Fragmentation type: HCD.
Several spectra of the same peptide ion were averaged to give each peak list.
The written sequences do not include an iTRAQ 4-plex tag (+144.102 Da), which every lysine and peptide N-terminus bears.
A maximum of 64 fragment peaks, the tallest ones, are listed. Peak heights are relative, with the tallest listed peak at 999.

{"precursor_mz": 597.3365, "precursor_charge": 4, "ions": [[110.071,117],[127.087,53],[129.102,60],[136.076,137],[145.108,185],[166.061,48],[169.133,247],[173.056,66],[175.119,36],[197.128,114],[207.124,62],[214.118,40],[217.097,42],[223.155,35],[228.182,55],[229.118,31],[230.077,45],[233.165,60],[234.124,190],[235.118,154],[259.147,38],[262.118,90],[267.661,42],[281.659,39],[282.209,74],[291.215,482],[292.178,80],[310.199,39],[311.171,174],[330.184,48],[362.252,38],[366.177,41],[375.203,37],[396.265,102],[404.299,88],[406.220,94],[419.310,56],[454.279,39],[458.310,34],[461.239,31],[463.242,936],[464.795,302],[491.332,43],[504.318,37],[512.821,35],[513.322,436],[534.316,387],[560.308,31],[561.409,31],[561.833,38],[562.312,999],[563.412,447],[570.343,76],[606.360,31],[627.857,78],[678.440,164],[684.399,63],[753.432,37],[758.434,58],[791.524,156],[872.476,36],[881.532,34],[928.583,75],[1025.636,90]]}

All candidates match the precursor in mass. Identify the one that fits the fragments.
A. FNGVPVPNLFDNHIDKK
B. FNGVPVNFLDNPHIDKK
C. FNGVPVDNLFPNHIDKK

Answer: B
b and y ions matched in the spectrum: 14 for A, 20 for B and 15 for C.

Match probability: 0.99
Annotation:
mz,ion
562.312,b4
463.242,b3
291.215,y1
563.412,y2
513.322,y6²⁺
534.316,a4
464.795,y5²⁺
169.133,internal-VP-CO
234.124,internal-NF-CO
145.108,cleaved tag
311.171,internal-PVN
678.440,y3
791.524,y4
235.118,internal-PH
110.071,H immonium
197.128,internal-VP
396.265,y4²⁺
406.220,b2
262.118,internal-NF
1025.636,y6
292.178,b1
627.857,y8²⁺
570.343,y7²⁺
928.583,y5
282.209,y2²⁺
684.399,y9²⁺
207.124,internal-PH-CO
758.434,b6
230.077,internal-DN
366.177,internal-HID
214.118,internal-VN
310.199,y5³⁺
561.833,y7-NH3²⁺
504.318,y6-H2O²⁺
375.203,internal-NFL
872.476,b7
229.118,internal-LD